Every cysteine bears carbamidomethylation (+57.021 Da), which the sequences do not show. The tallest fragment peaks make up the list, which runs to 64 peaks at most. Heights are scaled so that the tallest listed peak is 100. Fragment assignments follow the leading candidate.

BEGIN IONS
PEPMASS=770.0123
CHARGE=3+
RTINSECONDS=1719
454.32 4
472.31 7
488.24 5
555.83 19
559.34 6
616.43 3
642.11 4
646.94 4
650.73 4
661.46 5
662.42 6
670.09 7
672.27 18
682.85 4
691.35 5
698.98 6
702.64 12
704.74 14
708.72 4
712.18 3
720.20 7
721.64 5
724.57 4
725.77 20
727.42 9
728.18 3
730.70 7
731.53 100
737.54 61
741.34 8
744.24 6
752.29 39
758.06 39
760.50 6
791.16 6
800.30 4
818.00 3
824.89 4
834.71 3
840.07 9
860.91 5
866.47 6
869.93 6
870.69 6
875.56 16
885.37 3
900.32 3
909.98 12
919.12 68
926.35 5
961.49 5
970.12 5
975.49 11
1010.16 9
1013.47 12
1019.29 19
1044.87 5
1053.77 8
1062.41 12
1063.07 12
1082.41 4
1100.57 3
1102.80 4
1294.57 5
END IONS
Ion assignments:
919.12 → y(17)^2
737.54 → precursor-98^3
1019.29 → y(19)^2
555.83 → y(10)^2
875.56 → y(16)^2
909.98 → y(17)-18^2
1062.41 → y(20)^2 or y(21)-98^2
1013.47 → y(9)
975.49 → y(18)^2
840.07 → y(15)^2
1010.16 → y(19)-18^2
727.42 → b(8)-17
1053.77 → y(20)-18^2 or y(20)-17^2
472.31 → b(5)
869.93 → y(17)-98^2
559.34 → b(6)
744.24 → b(8)
661.46 → y(6)
970.12 → y(19)-98^2
454.32 → b(5)-18
682.85 → y(12)^2
885.37 → y(8)
1100.57 → b(12)-98
Peptide call: SPSSLSANVTSS(ph)PKGS(ph)PSSSRK 0.35 / SPSSLSANVTSS(ph)PKGSPSSS(ph)RK 0.15 / SPSSLSANVTSS(ph)PKGSPSS(ph)SRK 0.15 / SPSSLSANVTSS(ph)PKGSPS(ph)SSRK 0.10
Precursor neutral mass: 2307.015 Da

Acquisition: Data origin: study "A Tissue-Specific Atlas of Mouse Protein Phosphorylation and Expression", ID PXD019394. The sample comes from Mus musculus. Sample conditions: run type: fraction series; material: testis; extract: phosphopeptides, SCX-IMAC enrichment; fraction: 10. Proteolytic enzyme: trypsin. Data were collected with CID fragmentation on LTQ Orbitrap. MS2 resolution: low (0.5 m/z tolerance).